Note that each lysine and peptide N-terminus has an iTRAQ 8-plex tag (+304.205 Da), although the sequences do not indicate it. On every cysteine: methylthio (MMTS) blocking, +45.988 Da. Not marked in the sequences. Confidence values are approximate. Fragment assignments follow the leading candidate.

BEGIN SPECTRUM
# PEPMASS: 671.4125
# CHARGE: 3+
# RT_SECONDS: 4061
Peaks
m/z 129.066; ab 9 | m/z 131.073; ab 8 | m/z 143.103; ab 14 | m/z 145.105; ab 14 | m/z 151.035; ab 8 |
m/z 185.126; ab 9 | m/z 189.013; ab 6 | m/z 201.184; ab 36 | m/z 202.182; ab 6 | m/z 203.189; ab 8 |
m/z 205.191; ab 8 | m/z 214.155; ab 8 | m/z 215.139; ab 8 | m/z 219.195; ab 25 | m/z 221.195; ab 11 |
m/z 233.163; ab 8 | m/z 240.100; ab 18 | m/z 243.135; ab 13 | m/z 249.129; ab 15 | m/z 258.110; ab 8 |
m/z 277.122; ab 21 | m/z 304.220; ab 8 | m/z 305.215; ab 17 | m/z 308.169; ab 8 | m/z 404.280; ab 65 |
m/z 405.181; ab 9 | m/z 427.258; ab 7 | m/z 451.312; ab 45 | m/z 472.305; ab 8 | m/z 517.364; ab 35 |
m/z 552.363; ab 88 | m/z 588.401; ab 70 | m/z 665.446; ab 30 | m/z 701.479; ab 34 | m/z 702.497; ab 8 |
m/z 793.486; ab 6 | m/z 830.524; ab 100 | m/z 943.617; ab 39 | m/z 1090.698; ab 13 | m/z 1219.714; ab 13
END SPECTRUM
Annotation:
185.126: LA internal
215.139: IT internal
404.280: b1
451.312: y1
517.364: b2
552.363: y2
588.401: b3
665.446: y3
701.479: b4
830.524: b5
943.617: b6
1090.698: b7
1219.714: b8
Top candidate: VLALELFEQITK
Confidence: almost certain
Could also be: none in contention
Modified residues: only the fixed ones | Mass error: -1.1 ppm | Explained intensity: 64% | Bonds covered: 11 of 11 | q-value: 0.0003 | From protein: Interferon-induced, double-stranded RNA-activated protein kinase (EIF2AK2, P19525) | Location: 389-400 | Residues the ladder does not order: none

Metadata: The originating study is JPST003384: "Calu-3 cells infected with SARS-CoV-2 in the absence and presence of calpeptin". Organism(s): Homo sapiens. The sample: strain: Calu-3; material: cells. Digestion protease: trypsin. Spectra from TripleTOF 5600.